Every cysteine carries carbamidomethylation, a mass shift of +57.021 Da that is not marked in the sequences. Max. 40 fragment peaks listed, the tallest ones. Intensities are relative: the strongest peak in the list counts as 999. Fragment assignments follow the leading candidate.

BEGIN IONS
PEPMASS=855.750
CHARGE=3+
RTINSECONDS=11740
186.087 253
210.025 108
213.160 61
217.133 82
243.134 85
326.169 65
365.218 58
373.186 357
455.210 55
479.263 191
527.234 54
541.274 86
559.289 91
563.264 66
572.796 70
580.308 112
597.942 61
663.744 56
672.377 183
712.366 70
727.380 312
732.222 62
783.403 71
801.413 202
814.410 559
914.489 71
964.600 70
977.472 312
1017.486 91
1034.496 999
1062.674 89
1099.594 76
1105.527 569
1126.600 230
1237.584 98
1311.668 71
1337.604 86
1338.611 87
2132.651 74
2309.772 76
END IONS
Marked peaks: y3 = 365.218; y4 = 479.263; y5 = 580.308; y6 = 727.380; y7 = 814.410; y8 = 977.472; y9 = 1034.496; y10 = 1105.527; y12 = 1337.604; b2 = 186.087; b12-H2O = 1311.668; VI internal = 213.160; IE internal = 243.134; QPF internal = 373.186; PFQSV internal = 559.289; y12 isotope = 1338.611
Proposed sequence: GQPFQSVIELETMAGYSFTNFAK
Assignment confidence: 99%
PTMs: none
Monoisotopic mass: 2564.2257 Da
Explained intensity: 66%
Bonds covered: 10 of 22
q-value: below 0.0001
Observed mass: 2564.228 Da
Residues the ladder does not order: G1-Q2, P3-E11, T12-M13, F21-K23

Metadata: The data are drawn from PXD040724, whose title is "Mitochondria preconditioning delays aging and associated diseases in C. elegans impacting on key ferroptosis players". The sample originates from Caenorhabditis elegans. Experimental condition: material: whole worms; extract: tryptic digest of worm lysate. enzyme=trypsin. MS instrument: Q Exactive.